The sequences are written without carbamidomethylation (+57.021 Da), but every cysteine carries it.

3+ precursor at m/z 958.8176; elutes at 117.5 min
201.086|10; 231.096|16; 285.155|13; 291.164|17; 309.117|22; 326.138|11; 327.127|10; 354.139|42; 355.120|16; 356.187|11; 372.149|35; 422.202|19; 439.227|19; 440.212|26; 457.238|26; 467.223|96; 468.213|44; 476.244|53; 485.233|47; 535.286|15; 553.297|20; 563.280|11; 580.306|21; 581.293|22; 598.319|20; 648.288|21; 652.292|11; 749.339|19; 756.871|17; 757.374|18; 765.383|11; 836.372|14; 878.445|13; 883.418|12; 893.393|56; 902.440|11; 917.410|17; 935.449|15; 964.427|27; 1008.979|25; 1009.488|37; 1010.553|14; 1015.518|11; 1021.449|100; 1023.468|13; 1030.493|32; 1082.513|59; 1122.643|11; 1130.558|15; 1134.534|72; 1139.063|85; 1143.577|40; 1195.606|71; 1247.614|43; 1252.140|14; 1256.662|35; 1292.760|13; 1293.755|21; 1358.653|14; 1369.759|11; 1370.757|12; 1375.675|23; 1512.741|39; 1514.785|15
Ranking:
1) EAGNIILFFDEIHQILGAGSTGDGQGSK [99%]
Monoisotopic mass: 2873.4196 Da
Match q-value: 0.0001
Neutral mass: 2873.431 Da
Fragment assignments: 291.164 is y3, 476.244 is y5, 648.288 is y7, 749.339 is y8, 836.372 is y9, 893.393 is y10, 964.427 is y11, 1021.449 is y12, 1134.534 is y13, 1247.614 is y14, 1375.675 is y15, 1512.741 is y16, 756.871 is y16²⁺, 935.449 is y19²⁺, 1008.979 is y20²⁺, 1082.513 is y21²⁺, 1139.063 is y22²⁺, 1195.606 is y23²⁺, 1252.140 is y24²⁺, 201.086 is b2, 372.149 is b4, 485.233 is b5, 598.319 is b6, 1358.653 is y15-NH3, 354.139 is b4-H2O, 355.120 is b4-NH3, 467.223 is b5-H2O, 580.306 is b6-H2O, 581.293 is b6-NH3, 457.238 is a5, 285.155 is int. GNI, 757.374 is y16²⁺ isotope, 1009.488 is y20²⁺ isotope

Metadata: The protease used was trypsin.